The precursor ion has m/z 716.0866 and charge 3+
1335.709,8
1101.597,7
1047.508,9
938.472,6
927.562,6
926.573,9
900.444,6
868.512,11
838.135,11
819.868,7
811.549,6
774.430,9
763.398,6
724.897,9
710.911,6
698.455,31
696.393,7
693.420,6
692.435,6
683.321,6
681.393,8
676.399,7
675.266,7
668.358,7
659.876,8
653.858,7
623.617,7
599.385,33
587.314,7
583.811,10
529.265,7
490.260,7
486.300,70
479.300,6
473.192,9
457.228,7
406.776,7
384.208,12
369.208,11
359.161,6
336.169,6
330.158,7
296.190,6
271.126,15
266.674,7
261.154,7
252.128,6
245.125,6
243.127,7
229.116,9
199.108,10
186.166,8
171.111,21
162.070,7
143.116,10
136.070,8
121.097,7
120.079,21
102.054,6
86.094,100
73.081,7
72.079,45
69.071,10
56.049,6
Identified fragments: {"72.079": "immonium V", "73.081": "immonium V+i", "86.094": "immonium L/I", "102.054": "immonium E", "143.116": "a2", "171.111": "b2", "199.108": "PT internal", "229.116": "LD internal", "369.208": "b4", "486.300": "y4", "599.385": "y5", "668.358": "b12^2", "692.435": "b7", "698.455": "y6", "724.897": "b13^2", "774.430": "b14^2", "811.549": "y7", "926.573": "y8", "1335.709": "b12"}
Best match: VAPTPLLK[Carbamyl]DELDIVIPTIR
How sure: 35%
Other possibilities: something unlisted 65%
Neutral mass: 2145.238 Da

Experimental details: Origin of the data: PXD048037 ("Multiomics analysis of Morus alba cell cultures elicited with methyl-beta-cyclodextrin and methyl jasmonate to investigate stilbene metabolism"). Sample: Morus alba. Experimental condition: material: suspension culture cells; extract: total protein, phenol extraction, tryptic digest. Proteolysis was carried out with trypsin. Acquisition: CID on 6550 iFunnel Q-TOF LC/MS.